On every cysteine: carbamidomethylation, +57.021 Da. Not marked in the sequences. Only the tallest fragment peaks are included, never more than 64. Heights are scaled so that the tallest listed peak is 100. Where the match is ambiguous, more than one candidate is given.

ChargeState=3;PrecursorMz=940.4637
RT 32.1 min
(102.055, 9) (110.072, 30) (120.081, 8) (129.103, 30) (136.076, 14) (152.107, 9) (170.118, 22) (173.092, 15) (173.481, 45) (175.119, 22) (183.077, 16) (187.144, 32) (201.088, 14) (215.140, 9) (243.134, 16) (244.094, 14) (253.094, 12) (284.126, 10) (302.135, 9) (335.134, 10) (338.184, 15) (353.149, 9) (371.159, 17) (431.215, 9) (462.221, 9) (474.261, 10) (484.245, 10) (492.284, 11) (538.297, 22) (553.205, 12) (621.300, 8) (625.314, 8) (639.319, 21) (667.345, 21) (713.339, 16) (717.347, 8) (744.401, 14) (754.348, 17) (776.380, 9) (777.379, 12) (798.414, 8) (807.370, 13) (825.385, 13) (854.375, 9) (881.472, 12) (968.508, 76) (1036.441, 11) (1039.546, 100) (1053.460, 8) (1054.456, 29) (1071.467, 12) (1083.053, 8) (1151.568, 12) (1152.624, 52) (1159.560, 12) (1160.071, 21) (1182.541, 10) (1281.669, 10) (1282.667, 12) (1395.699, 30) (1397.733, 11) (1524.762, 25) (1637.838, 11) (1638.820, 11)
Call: EATSLHDANDKLENELASK[hydroxyisobutyryl]ESLYR
Posterior probability: 90%
Modified residues: hydroxyisobutyrylation on K19
Molecular formula: C119H191N33O46
Theoretical neutral mass: 2818.3621 Da
Share of listed intensity explained: 69%
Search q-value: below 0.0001
Neutral mass: 2818.369 Da
Stretches of unproven order: E1-A2, S4-L5, N9-D10, S21-L22
Annotation: y1 175.119 | y2 338.184 | y4 538.297 | y5 667.345 | y6 881.472 | y7 968.508 | y8 1039.546 | y9 1152.624 | y10 1281.669 | y11 1395.699 | y12 1524.762 | y13 1637.838 | y19²⁺ 1159.560 | b2 201.088 | b3 302.135 | b6 639.319 | b7 754.348 | b8 825.385 | b10 1054.456 | b11 1182.541 | b2-H2O 183.077 | b3-H2O 284.126 | b4-H2O 371.159 | b5-H2O 484.245 | b6-H2O 621.300 | b8-H2O 807.370 | b10-H2O 1036.441 | a1 102.055 | a2 173.092 | internal-LE-CO 215.140 | internal-LE 243.134 | internal-EN 244.094 | internal-HD 253.094 | internal-SK[hydroxyisobutyryl]E 431.215 | H immonium 110.072 | Y immonium 136.076 | y19²⁺ isotope 1160.071 | y10 isotope 1282.667

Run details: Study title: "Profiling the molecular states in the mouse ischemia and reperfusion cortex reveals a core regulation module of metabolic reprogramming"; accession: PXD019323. The material is from Mus musculus. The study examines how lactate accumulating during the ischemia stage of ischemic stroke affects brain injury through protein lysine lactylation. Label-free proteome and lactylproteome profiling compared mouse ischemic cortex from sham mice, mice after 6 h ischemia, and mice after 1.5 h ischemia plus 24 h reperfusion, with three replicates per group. The protease here was trypsin. Instrument: Q Exactive Plus (fragmentation by HCD).